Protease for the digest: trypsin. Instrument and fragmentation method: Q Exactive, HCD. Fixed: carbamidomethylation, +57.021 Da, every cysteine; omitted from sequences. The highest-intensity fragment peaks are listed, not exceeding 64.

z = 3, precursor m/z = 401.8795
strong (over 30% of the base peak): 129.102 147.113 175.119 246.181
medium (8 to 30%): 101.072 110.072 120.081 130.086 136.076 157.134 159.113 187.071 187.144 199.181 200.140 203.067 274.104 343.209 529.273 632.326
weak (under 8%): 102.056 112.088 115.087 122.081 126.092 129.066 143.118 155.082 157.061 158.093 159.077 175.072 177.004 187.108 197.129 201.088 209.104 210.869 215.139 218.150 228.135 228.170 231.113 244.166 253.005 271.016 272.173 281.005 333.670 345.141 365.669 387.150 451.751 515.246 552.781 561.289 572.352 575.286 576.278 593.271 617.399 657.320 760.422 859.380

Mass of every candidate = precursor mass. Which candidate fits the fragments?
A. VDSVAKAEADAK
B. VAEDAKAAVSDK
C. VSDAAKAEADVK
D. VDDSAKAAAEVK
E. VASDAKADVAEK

Chosen: C (VSDAAKAEADVK).

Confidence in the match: firm
Peak assignments:
102.06 → imm. E
129.10 → y1-H2O
130.09 → y1-NH3
147.11 → y1
159.11 → a2
187.11 → b2
228.17 → y2-H2O
246.18 → y2
274.10 → int(SDA)
345.14 → int(SDAA)
387.15 → int(AEAD)
451.75 → y9++
552.78 → y11++
561.29 → y5
632.33 → y6
760.42 → y7